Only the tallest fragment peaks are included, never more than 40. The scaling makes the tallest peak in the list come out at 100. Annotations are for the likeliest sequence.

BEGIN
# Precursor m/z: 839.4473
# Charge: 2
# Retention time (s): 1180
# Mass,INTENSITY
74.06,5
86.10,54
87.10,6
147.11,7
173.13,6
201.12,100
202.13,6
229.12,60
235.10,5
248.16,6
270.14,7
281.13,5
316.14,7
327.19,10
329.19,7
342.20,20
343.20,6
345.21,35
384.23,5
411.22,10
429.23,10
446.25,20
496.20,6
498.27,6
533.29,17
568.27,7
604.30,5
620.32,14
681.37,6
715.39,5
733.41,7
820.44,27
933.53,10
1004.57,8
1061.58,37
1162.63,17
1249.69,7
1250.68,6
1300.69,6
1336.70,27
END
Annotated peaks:
y1 +K	147.11
y2 +T	248.16
y3 +P	345.21
y4 +T	446.25
y5 +S	533.29
y6 +S	620.32
y7 +L	733.41
y8 +S	820.44
y9 +L	933.53
y10 +A	1004.57
y11 +G	1061.58
y12 +T	1162.63
y14 +SS	1336.70
b2 +DI	229.12
b3 +I	342.20
b4 +S	429.23
y7-18	715.39
b4-18	411.22
a2	201.12
int(GALS)	329.19
int(TGAL)	343.20
Imm-L/I	86.10
Rank 1: DIISSTGALSLSSTPTK, probability 0.99
Elemental formula: C71H124N18O28
Precursor mass error: -1.9 ppm
Share of listed intensity explained: 82%
Precursor neutral mass: 1676.880 Da
Residues whose order the peaks leave open: D1-I2

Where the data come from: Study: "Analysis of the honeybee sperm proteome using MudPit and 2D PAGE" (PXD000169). Taxonomy: Apis mellifera. Sample conditions: material: sperm; time: adult male, 2-3 weeks after emergence; method: MudPIT, strong cation exchange then C18, Agilent QTOF. Proteins were cut into peptides with trypsin.